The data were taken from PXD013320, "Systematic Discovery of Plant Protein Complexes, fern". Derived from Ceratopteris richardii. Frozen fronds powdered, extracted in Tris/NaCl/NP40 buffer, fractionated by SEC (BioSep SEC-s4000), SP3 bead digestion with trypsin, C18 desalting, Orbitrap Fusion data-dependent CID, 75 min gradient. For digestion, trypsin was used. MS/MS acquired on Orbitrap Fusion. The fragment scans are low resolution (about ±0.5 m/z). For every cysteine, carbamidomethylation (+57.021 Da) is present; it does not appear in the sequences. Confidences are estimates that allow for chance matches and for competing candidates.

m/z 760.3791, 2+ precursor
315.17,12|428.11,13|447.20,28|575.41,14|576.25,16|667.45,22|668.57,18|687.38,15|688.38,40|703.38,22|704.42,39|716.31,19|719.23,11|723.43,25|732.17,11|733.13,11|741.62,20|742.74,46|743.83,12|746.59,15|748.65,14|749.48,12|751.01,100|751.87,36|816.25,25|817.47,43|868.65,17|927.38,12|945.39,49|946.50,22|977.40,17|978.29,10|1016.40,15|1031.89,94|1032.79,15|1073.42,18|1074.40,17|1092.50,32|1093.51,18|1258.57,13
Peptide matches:
* GEQLFQLQEGQSR	very strong, 99%
Formula: C64H102N20O23
Monoisotopic mass: 1518.7427 Da
Intensity explained: 53%
Cleavages seen: 10 of 12
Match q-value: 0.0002
Source protein: AB hydrolase-1 domain-containing protein (KP509_23G001100, A0A8T2RWM2)
Location: 71-83
Precursor neutral mass: 1518.744 Da
Order not shown by the fragments: G10-Q11, S12-R13
Fragment annotation:
ion	m/z
y4	447.20
y5	576.25
y6	704.42
y7	817.47
y8	945.39
y9	1092.50
y11++	667.45
y12++	732.17
b3	315.17
b4	428.11
b5	575.41
b6	703.38
b7	816.25
b9	1073.42
b11	1258.57
y6-NH3	687.38
b8-NH3 or y8-H2O	927.38
parent-H2O++	751.01
y8 iso1	946.50
y9 iso1	1093.51